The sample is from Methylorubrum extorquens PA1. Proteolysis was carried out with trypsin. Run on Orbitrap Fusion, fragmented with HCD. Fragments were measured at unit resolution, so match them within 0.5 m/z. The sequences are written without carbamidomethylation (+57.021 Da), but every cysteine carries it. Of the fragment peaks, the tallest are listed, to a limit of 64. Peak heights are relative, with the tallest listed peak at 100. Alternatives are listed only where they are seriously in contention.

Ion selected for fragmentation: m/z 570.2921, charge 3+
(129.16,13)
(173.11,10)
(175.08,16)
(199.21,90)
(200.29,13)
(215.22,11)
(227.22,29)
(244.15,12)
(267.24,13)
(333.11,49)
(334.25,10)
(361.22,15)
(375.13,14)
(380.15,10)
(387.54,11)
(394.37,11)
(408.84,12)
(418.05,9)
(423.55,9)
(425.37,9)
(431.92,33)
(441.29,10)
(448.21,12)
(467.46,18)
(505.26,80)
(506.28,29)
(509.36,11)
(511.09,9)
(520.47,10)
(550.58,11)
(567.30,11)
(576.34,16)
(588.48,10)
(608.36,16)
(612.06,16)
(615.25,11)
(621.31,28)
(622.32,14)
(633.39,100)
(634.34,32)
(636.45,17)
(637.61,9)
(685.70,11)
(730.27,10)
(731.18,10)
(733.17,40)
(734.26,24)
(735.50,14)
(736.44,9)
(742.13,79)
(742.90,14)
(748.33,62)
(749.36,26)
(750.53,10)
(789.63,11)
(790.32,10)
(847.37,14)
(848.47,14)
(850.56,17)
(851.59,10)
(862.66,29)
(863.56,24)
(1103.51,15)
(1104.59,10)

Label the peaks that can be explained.
ion	m/z
y(1)	175.08
y(3)	333.11
y(4)	448.21
y(5)	505.26
y(6)	576.34
y(7)	633.39
y(8)	748.33
y(8)++	375.13
y(9)	847.37
y(12)	1103.51
y(14)++	685.70
y(15)++	742.13
b(2)	227.22
b(8)	862.66
b(8)++	431.92
b(11)++	567.30
y(7)-H2O	615.25
a(2)	199.21
y(5) iso1	506.28
y(7) iso1	634.34
y(8) iso1	749.36
y(12) iso1	1104.59

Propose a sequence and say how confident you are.
LLLEHGAQVDGAGDGTR [0.99]

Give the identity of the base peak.
m/z 633.39 is identified as y(7), representing the last 7 residues (GAGDGTR), charge 1+.

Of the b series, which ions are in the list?
b2, b8 and b11.